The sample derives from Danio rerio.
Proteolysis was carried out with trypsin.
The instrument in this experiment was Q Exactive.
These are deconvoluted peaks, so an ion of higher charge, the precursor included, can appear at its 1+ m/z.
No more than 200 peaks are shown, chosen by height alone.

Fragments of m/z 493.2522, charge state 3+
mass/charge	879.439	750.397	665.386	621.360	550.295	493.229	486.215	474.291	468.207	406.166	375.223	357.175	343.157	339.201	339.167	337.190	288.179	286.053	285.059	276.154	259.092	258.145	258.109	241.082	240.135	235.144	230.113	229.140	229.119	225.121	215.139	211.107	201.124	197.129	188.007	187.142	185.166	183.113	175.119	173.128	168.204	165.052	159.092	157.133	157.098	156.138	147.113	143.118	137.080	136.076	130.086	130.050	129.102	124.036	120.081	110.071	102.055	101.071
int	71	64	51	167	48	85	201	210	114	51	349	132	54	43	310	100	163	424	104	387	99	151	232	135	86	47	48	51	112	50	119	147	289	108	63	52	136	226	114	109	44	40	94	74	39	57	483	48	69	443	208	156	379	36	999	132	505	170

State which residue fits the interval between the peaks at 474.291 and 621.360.
The separation is 147.069, consistent with phenylalanine (F) at residue mass 147.068.

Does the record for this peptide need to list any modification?
None.

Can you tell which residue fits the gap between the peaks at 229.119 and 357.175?
Taking the difference yields 128.056, in agreement with glutamine (Q), residue mass 128.059.

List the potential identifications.
EVQEIEEFVVEK (0.99)

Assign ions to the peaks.
imm Q at 101.071; a1 at 102.055; imm F at 120.081; y1-H2O at 129.102; y1-NH3 at 130.086; y1 at 147.113; a2 at 201.124; b2-H2O at 211.107; b2 at 229.119; y4-NH3(2+) at 229.140; internal QE-CO at 230.113; internal EE-H2O at 241.082; internal QE at 258.109; y2-H2O at 258.145; internal EE at 259.092; y2 at 276.154; b3-H2O at 339.167; b3 at 357.175; y3 at 375.223; b4-H2O at 468.207; y4 at 474.291; b4 at 486.215; y5 at 621.360; y6 at 750.397; y7 at 879.439

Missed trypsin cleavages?
No.